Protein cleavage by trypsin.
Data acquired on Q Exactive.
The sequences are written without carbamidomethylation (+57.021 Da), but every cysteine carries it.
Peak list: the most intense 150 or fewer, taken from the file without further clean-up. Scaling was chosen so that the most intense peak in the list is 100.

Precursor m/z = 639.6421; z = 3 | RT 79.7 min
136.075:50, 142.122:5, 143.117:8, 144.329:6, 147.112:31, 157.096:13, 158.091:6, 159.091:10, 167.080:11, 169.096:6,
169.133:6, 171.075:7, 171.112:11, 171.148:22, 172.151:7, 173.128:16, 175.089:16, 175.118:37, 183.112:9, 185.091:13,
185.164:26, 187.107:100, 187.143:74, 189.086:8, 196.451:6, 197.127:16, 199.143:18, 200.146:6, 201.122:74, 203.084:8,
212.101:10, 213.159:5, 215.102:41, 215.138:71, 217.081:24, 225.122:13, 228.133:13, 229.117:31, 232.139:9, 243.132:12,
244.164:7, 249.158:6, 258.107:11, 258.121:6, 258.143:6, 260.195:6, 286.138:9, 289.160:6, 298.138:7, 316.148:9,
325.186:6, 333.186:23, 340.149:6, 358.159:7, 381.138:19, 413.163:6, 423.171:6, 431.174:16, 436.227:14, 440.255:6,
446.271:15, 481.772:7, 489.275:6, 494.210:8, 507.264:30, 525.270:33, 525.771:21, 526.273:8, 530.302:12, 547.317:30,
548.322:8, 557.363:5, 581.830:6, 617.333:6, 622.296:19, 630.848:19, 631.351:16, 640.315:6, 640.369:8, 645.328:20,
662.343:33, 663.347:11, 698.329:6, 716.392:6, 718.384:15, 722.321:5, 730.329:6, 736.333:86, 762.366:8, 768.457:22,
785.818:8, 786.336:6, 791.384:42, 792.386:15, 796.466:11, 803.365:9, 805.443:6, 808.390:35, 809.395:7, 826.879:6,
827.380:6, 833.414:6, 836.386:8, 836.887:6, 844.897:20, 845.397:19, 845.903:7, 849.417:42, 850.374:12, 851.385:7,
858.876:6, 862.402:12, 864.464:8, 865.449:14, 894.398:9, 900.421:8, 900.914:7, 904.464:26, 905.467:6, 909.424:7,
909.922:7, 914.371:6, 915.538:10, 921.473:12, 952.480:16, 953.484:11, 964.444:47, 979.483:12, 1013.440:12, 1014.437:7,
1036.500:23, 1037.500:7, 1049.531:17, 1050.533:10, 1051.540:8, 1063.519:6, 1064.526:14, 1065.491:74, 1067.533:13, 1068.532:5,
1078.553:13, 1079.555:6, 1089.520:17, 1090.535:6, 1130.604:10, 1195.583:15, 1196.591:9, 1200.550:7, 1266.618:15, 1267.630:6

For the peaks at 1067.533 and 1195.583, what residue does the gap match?
The observed gap, 128.050, agrees with the residue mass of glutamine (Q), 128.059.

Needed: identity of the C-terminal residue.
Arginine (R).

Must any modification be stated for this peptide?
Negative.

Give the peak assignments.
175.118 -> y1 +R | 232.139 -> y2 +G | 333.186 -> y3 +T | 446.271 -> y4 +I | 547.317 -> y5 +T | 662.343 -> y6 +D | 791.384 -> y7 +E | 904.464 -> y8 +L | 1067.533 -> y9 +Y | 1195.583 -> y10 +Q | 1266.618 -> y11 +A | 844.897 -> y15++ | 909.424 -> y16++ +E | 229.117 -> b2 +VE | 286.138 -> b3 +G | 722.321 -> b7 | 850.374 -> b8 +Q | 1013.440 -> b9 +Y | 158.091 -> y1-NH3 | 1049.531 -> y9-H2O | 525.270 -> y9-H2O++ | 836.386 -> y15-NH3++ | 900.421 -> y16-H2O++ | 201.122 -> a2 | 258.143 -> a3 | 340.149 -> internal-LED-H2O | 358.159 -> internal-LED | 423.171 -> internal-GNNH | 136.075 -> imm(Y) | 525.771 -> y9-H2O++ M+1 | 526.273 -> y9-H2O++ M+2 | 548.322 -> y5 M+1 | 663.347 -> y6 M+1 | 792.386 -> y7 M+1 | 836.887 -> y15-NH3++ M+1 | 845.397 -> y15++ M+1 | 845.903 -> y15++ M+2 | 905.467 -> y8 M+1 | 909.922 -> y16++ M+1 | 1014.437 -> b9 M+1 | 1050.533 -> y9-H2O M+1 | 1051.540 -> y9-H2O M+2 | 1068.532 -> y9 M+1 | 1196.591 -> y10 M+1 | 1267.630 -> y11 M+1

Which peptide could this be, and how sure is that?
VEGNNHAQYLEDTITGR
Conf.: 0.99

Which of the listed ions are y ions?
y1, y2, y3, y4, y5, y6, y7, y8, y9, y10, y11, y15 and y16.